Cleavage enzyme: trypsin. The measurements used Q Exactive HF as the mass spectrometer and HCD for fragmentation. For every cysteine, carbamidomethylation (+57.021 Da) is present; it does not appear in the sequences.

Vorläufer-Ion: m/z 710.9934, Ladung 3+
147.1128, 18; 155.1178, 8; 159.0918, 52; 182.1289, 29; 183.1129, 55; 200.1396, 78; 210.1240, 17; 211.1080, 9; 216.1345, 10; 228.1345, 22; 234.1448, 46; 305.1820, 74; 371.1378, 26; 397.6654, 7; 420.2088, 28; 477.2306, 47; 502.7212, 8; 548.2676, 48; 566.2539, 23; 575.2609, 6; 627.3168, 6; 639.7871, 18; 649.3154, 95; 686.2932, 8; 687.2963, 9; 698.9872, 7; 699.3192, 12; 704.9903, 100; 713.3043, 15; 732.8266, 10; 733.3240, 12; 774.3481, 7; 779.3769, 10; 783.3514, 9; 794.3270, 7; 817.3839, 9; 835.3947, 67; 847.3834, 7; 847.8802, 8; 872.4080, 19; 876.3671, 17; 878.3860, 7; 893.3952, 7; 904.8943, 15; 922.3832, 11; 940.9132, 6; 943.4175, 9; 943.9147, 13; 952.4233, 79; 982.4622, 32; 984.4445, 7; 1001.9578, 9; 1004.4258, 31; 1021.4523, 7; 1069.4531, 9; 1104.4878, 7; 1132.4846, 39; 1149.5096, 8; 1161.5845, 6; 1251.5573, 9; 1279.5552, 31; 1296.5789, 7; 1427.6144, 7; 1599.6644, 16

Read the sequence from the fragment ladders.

The 3+ precursor at m/z 710.9934 corresponds to a neutral mass of 2129.958 Da.

Stepping through the y ions from the C-terminus, beginning from water plus a proton (19.018):
y1 147.1128: +128.0950 = K
y2 234.1448: +87.0320 = S
y3 305.1820: +71.0372 = A
y4 420.2088: +115.0268 = a mass that would fit D
y5 477.2306: +57.0218 = G
y6 548.2676: +71.0370 = A
y7 649.3154: +101.0478 = T
y8 835.3947: +186.0793 = W
y9 982.4622: +147.0675 = F
Beyond the last y ion, up to the whole peptide (MH+): 1148.50 = a gap, not read here

The b series is read from the N-terminus and starts from a proton (1.007):
b2 228.1345: +227.1272 = perhaps A + R, or L/I + N, or Q + V (order unknown)
b? 893.3952: +665.2607 = a gap, not read here
b? 1021.4523: +128.0571 = Q
b? 1149.5096: +128.0573 = Q
b? 1296.5789: +147.0693 = F

Sequence with mass gaps: <227.1272><665.2607>QQFWTAG<115.0268>ASK.

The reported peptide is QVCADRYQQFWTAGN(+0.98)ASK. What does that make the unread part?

227.1272 = QV (calculated 227.127)
665.2607 = C(+57.02)ADRY (calculated 665.259)
115.0268 = N(+0.98) (calculated 115.027)
Total: 2129.959 Da calculated, 2129.958 Da from the precursor.

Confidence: 0.99
Ions assigned: y(1)+ 147.11 | y(2)+ 234.14 | y(3)+ 305.18 | y(4)+ 420.21 | y(5)+ 477.23 | y(6)+ 548.27 | y(7)+ 649.32 | y(8)+ 835.39 | y(9)+ 982.46 | y(13)++ 779.38 | y(15)++ 872.41 | y(16)++ 952.42 | y(17)++ 1001.96 | b(2)+ 228.13 | b(7)+ 893.40 | b(8)+ 1021.45 | b(9)+ 1149.51 | b(9)++ 575.26 | b(10)+ 1296.58 | y(2)-H2O+ 216.13 | y(8)-H2O+ 817.38 | y(16)-H2O++ 943.42 | y(16)-NH3++ 943.91 | b(2)-H2O+ 210.12 | b(2)-NH3+ 211.11 | b(3)-NH3+ 371.14 | b(6)-NH3+ 713.30 | b(7)-NH3+ 876.37 | b(8)-NH3+ 1004.43 | b(8)-NH3++ 502.72 | b(9)-NH3+ 1132.48 | b(9)-H2O++ 566.25 | b(10)-NH3+ 1279.56 | b(10)-H2O++ 639.79 | b(11)-H2O++ 732.83 | b(11)-NH3++ 733.32 | b(12)-H2O++ 783.35 | b(14)-H2O++ 847.38 | b(14)-NH3++ 847.88 | b(15)-H2O++ 904.89 | b(16)-NH3++ 940.91 | a(2)+ 200.14 | precursor-H2O+++ 704.99 | immonium W 159.09